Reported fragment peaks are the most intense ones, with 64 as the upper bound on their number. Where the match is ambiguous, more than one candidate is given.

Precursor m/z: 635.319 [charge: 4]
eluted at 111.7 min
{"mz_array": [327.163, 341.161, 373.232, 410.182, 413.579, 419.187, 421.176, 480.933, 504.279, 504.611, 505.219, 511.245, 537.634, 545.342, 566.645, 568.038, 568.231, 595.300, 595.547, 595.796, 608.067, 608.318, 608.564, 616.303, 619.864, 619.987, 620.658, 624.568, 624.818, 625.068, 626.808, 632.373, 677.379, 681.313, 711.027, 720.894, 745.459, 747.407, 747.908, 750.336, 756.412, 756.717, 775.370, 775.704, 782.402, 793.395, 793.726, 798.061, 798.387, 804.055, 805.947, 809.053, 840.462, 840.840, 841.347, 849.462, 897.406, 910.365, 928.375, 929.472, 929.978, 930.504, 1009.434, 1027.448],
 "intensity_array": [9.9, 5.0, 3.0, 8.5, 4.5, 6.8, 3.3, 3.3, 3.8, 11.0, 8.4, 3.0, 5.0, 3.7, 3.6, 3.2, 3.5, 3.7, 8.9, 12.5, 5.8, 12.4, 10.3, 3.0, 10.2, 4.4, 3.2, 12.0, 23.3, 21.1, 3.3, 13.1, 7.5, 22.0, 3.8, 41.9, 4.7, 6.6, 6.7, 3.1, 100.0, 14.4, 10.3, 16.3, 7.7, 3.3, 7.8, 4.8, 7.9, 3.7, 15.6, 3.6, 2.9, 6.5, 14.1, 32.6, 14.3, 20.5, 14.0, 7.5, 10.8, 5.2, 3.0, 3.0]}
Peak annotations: [(545.342, "y4"), (632.373, "y5"), (745.459, "y6"), (373.232, "y6++"), (619.864, "y11++"), (413.579, "y11+++"), (677.379, "y12++"), (720.894, "y13++"), (480.933, "y13+++"), (756.412, "y14++"), (504.611, "y14+++"), (805.947, "y15++"), (537.634, "y15+++"), (849.462, "y16++"), (566.645, "y16+++"), (929.472, "y17++"), (619.987, "y17+++"), (711.027, "y19+++"), (756.717, "y20+++"), (568.231, "b4"), (681.313, "b5"), (341.161, "b5++"), (841.347, "b6"), (421.176, "b6++"), (928.375, "b7"), (1027.448, "b8"), (897.406, "b16++"), (798.061, "b21+++"), (747.407, "y14-H2O++"), (840.462, "y16-H2O++"), (910.365, "b7-H2O"), (1009.434, "b8-H2O"), (505.219, "b8-H2O++"), (747.908, "y14-H2O++ M+1"), (929.978, "y17++ M+1")]
Peptide matches:
* [Carbamyl]-VQHC[Carbamidomethyl]IC[Carbamidomethyl]SVASDHSVGLLSLREK - 0.80

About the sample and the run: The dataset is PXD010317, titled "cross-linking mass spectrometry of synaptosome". The sample comes from Mus musculus. Digestion of the proteins employed trypsin. Setup: LTQ Orbitrap Elite, CID.